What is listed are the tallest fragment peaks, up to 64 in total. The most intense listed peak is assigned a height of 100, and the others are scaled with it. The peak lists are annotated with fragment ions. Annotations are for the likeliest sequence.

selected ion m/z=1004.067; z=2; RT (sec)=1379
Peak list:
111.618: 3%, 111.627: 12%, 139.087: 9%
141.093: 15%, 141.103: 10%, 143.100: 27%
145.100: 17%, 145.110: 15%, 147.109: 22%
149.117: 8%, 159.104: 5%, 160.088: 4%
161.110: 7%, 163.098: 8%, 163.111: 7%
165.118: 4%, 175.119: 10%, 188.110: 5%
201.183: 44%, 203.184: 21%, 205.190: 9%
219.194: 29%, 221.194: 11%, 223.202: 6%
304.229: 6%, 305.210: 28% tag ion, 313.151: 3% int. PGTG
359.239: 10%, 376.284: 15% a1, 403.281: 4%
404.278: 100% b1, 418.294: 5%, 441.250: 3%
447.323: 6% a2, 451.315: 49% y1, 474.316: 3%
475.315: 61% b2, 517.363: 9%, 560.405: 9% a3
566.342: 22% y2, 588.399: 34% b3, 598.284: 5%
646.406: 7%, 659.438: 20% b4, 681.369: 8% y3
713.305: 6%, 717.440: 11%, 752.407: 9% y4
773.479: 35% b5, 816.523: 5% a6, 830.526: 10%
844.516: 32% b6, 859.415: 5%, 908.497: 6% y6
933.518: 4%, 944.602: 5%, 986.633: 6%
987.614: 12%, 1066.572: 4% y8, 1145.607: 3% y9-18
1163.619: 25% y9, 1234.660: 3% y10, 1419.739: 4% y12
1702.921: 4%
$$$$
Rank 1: [iTRAQ8plex]-VALANAPGTGVADDK[iTRAQ8plex]
Est. probability: 99%
Alternatives: -
Mods: an iTRAQ 8-plex tag on the N-terminus and an iTRAQ 8-plex tag on K15
Monoisotopic mass: 2006.1258 Da
Matched intensity: 53%
Bond coverage: 12 of 14
Taxon: Microcystis aeruginosa
Order not fixed by the main ion series: G8-T9, G10-V11

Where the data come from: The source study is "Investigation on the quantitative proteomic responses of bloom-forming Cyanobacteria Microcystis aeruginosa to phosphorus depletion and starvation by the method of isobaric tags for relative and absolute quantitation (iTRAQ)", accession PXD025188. Sampled organism(s): Microcystis aeruginosa. Proteins were proteolysed with trypsin. Precursors were fragmented using HCD; instrument: Q Exactive HF.